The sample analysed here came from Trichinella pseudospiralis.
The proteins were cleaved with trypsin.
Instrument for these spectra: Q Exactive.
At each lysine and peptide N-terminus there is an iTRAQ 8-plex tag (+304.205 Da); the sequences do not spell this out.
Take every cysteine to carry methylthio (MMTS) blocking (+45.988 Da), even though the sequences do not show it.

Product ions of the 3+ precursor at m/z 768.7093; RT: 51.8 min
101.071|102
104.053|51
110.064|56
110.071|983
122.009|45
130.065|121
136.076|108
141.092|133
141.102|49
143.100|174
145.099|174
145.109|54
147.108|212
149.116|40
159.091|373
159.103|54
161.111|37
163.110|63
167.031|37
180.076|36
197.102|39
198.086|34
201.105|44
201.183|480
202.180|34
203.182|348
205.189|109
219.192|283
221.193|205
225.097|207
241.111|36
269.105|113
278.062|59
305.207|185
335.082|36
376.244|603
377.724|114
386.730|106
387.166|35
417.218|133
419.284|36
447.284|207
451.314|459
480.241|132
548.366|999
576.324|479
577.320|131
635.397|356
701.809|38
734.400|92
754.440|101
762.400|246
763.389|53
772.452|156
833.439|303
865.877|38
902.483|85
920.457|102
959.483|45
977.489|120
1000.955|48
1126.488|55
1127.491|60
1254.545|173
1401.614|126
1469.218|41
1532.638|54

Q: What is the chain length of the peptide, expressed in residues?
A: Length: 15 residues.

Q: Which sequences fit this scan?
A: AAEWASGCQFMHSPK
ID confidence: firm

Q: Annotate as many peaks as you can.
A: imm Q (101.071); imm M (104.053); imm H (110.071); imm W (159.091); int(HS-CO) (197.102); int(HS) (225.097); int(MH-CO) (241.111); int(MH) (269.105); int(CQ) (278.062); cleaved tag (305.207); int(GCQ) (335.082); b1 (376.244); y4-H2O(2+) (377.724); y4(2+) (386.730); a2 (419.284); b2 (447.284); y1 (451.314); y2 (548.366); b3 (576.324); y3 (635.397); y4-H2O (754.440); b4 (762.400); y4 (772.452); b5 (833.439); b7-H2O (959.483); b7 (977.489); b8 (1126.488); b8 13C (1127.491); b9 (1254.545); b10 (1401.614); b11 (1532.638)

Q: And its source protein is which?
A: GLIPR1-like protein 1 (GLIPR1L1, A0A0V1ECP8), residues 230 to 244.

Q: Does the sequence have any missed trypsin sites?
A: None.